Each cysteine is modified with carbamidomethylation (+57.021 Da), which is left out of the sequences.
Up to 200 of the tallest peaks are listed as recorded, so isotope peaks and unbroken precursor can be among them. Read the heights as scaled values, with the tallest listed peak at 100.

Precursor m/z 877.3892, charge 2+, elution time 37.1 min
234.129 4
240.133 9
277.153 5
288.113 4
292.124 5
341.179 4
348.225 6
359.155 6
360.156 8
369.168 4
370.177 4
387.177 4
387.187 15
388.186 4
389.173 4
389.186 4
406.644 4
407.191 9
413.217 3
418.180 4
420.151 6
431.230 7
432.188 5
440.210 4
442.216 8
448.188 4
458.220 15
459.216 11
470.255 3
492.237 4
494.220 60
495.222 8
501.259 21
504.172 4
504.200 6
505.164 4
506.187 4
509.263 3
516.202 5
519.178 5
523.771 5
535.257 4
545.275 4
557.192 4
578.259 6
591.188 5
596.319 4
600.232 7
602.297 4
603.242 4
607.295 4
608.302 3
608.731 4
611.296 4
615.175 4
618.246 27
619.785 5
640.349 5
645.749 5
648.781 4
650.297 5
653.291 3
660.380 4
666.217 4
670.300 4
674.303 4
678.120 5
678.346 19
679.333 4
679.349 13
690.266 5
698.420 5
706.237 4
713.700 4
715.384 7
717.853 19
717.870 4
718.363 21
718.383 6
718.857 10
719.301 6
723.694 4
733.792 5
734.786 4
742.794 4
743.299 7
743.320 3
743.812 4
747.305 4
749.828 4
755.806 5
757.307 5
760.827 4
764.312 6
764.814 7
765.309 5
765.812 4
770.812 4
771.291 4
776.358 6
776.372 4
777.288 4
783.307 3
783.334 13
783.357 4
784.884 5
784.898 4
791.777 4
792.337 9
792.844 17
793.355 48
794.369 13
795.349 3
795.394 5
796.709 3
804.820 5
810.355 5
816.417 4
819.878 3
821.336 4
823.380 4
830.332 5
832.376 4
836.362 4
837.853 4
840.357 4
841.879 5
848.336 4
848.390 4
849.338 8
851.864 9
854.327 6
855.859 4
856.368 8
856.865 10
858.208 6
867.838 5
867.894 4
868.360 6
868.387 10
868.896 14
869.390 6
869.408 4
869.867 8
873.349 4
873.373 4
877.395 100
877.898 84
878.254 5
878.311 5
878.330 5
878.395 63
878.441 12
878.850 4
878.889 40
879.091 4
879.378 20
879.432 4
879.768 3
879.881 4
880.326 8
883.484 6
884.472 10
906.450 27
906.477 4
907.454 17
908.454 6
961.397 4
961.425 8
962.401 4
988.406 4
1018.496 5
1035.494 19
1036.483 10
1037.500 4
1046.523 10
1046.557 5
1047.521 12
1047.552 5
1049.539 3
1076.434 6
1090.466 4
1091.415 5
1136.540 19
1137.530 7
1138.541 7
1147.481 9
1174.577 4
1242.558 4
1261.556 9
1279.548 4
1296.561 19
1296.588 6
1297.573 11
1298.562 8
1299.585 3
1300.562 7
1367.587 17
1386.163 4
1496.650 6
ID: AVSEACTEIDAISMEK
Confidence: confident
Calculated monoisotopic mass: 1752.7910 Da
Precursor error: -15.5 ppm
Share of listed intensity explained: 40%
Observed mass: 1752.764 Da
Labelled peaks:
240.13  b3-H2O+
369.17  b4-H2O+
387.19  b4+
389.19  y3-H2O+
407.19  y3+
440.21  b5-H2O+
458.22  b5+
494.22  y4+
495.22  y4+ 13C
600.23  b6-H2O+
607.30  y5+
618.25  b6+
648.78  y11++
678.35  y6+
679.35  y6+ 13C
719.30  b7+
776.36  y7-NH3+
783.33  y14-H2O++
792.34  y14++
793.36  y7+
830.33  b8-H2O+
841.88  y15++
848.34  b8+
868.39  p-H2O++
868.90  p-NH3++
869.39  p-NH3++ 13C
877.40  p++
877.90  p++ 13C
906.45  y8+
907.45  y8+ 13C
908.45  y8+ 13C2
961.43  b9+
1035.49  y9+
1076.43  b10+
1136.54  y10+
1147.48  b11+
1242.56  b12-H2O+
1279.55  y11-NH3+
1296.59  y11+
1367.59  y12+
1496.65  y13+

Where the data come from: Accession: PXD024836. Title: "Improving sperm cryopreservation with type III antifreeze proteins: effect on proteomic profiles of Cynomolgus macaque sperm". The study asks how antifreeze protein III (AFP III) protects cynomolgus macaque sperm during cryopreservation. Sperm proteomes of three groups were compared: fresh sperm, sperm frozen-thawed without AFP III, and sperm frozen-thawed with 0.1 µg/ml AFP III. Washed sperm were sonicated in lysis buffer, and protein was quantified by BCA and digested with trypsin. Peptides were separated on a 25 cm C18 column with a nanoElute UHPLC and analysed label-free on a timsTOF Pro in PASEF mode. Digest: trypsin. Mass spectrometer: timsTOF Pro.